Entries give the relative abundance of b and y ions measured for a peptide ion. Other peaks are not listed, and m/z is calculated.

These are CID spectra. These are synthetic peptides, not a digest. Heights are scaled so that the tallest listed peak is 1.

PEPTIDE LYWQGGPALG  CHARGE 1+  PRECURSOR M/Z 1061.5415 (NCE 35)
471.256   0.02 y6
591.293   0.04 b4
599.315   0.06 y7
648.314   0.04 b5
705.336   0.08 b6
785.394   0.16 y8
802.388   0.01 b7
873.425   0.15 b8
986.509   1.00 b9

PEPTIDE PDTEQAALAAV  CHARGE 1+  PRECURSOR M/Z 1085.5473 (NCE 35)
443.177   0.03 b4
571.236   0.10 b5
642.273   0.08 b6
643.377   0.02 y7
713.310   0.17 b7
826.394   0.45 b8
897.431   0.87 b9
968.468   1.00 b10

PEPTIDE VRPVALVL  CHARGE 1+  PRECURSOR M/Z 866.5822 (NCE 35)
256.177   0.03 b2
353.230   0.06 b3
452.298   0.07 b4
523.335   0.05 b5
611.413   0.07 y6
636.419   0.13 b6
735.488   1.00 b7
767.514   0.02 y7

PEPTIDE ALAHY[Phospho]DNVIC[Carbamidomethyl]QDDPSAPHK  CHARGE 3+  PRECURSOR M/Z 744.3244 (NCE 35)
226.634   0.02 y4^2+
256.166   0.02 b3
270.150   0.03 y5^2+
284.172   0.03 y2
318.677   0.12 y6^2+
376.190   0.06 y7^2+
381.224   0.33 y3
393.224   0.03 b4
433.704   0.06 y8^2+
452.262   0.08 y4
482.700   0.22 b8^2+
497.733   0.07 y9^2+
539.294   0.14 y5
577.748   0.36 y10^2+
619.257   0.15 b10^2+
634.290   0.26 y11^2+
636.254   0.81 b5
683.286   0.28 b11^2+
683.825   0.08 y12^2+
751.281   0.11 b6
798.313   0.17 b13^2+
846.840   0.05 b14^2+
865.324   0.22 b7
866.400   0.31 y8
890.356   0.09 b15^2+
919.874   0.06 y15^2+
925.874   0.12 b16^2+
964.392   1.00 b8
974.401   0.05 b17^2+
988.404   0.09 y16^2+
994.459   0.33 y9
1023.922   0.10 y17^2+
1042.930   0.33 b18^2+
1077.476   0.82 b9
1080.464   0.06 y18^2+
1154.490   0.41 y10
1237.507   0.10 b10
1267.574   0.05 y11
1365.566   0.01 b11
1480.593   0.03 b12
1595.620   0.08 b13

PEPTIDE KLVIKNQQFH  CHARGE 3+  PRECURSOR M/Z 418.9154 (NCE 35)
156.077   0.10 y1
242.186   0.03 b2
280.135   0.01 y4^2+
303.145   0.03 y2
337.156   0.02 y5^2+
341.255   0.04 b3
348.742   0.02 b6^2+
401.204   0.12 y6^2+
412.771   1.00 b7^2+
431.204   0.01 y3
454.339   0.03 b4
457.746   0.09 y7^2+
507.280   0.23 y8^2+
550.335   0.07 b9^2+
559.262   0.03 y4
563.822   0.60 y9^2+
582.434   0.04 b5
673.305   0.03 y5
801.400   0.01 y6

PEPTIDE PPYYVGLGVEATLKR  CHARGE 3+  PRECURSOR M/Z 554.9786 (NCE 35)
175.119   0.11 y1
195.113   0.02 b2
259.176   0.07 y4^2+
294.695   0.15 y5^2+
303.214   0.11 y2
358.176   0.04 b3
359.216   0.15 y6^2+
408.751   0.09 y7^2+
416.298   0.17 y3
437.261   0.30 y8^2+
493.803   0.26 y9^2+
517.346   0.54 y4
521.239   0.15 b4
522.314   1.00 y10^2+
571.848   0.15 y11^2+
588.383   0.50 y5
620.308   0.13 b5
653.380   0.30 y12^2+
677.329   0.30 b6
717.425   0.63 y6
734.912   0.39 y13^2+
744.909   0.11 b14^2+
783.438   0.85 y14^2+
790.413   0.24 b7
816.494   0.07 y7
847.435   0.50 b8
873.515   0.13 y8
946.503   0.20 b9
1075.546   0.11 b10

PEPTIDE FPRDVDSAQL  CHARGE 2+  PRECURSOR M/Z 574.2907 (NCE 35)
260.160   0.06 y2
331.198   0.01 y3
401.230   0.02 b3
409.196   0.02 b7^2+
418.230   0.02 y4
444.714   0.10 b8^2+
452.230   0.02 y8^2+
500.757   0.16 y9^2+
508.743   1.00 b9^2+
516.257   0.03 b4
533.257   0.02 y5
615.325   0.05 b5
730.352   0.11 b6
817.384   0.07 b7
888.421   0.30 b8
903.453   0.01 y8
1016.480   0.05 b9

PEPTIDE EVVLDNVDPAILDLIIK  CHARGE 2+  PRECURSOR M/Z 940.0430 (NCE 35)
328.187   0.05 b3
373.281   0.03 y3
441.271   0.02 b4
486.365   0.03 y4
556.298   0.05 b5
601.392   0.06 y5
670.341   0.03 b6
714.476   0.22 y6
769.409   0.28 b7
776.453   0.12 y14^2+
825.987   0.15 y15^2+
827.560   0.06 y7
884.436   0.19 b8
898.597   0.02 y8
995.650   0.52 y9
1052.526   0.02 b10
1110.677   1.00 y10
1165.610   0.09 b11
1209.745   0.20 y11
1278.694   0.04 b12
1323.788   0.17 y12
1438.815   0.19 y13
1506.805   0.02 b14
1551.899   0.10 y14
1619.889   0.03 b15
1732.973   0.02 b16

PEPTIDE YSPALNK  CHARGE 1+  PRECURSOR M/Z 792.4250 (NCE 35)
261.156   0.08 y2
374.240   0.09 y3
419.193   0.05 b4
445.277   0.02 y4
532.277   0.12 b5
542.330   1.00 y5
629.362   0.15 y6
646.320   0.10 b6

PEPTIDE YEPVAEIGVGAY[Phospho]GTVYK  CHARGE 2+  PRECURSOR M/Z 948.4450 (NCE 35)
293.113   0.02 b2
310.176   0.05 y2
390.166   0.03 b3
409.245   0.02 y3
489.234   0.04 b4
510.292   0.07 y4
547.750   0.02 y10^2+
560.271   0.08 b5
567.314   0.09 y5
668.813   0.03 y12^2+
689.314   0.18 b6
704.331   0.04 y13^2+
753.866   0.03 y14^2+
802.398   1.00 b7
810.343   0.15 y6
859.420   0.15 b8
866.913   0.05 y16^2+
881.380   0.09 y7
938.402   0.56 y8
958.488   0.09 b9
1015.509   0.06 b10
1037.470   0.14 y9
1086.547   0.08 b11
1094.492   0.73 y10
1207.576   0.28 y11
1329.576   0.05 b12
1336.618   0.10 y12
1407.656   0.18 y13
1487.645   0.01 b14
1506.724   0.02 y14
1586.714   0.05 b15
1603.777   0.04 y15
1732.819   0.02 y16
1749.777   0.06 b16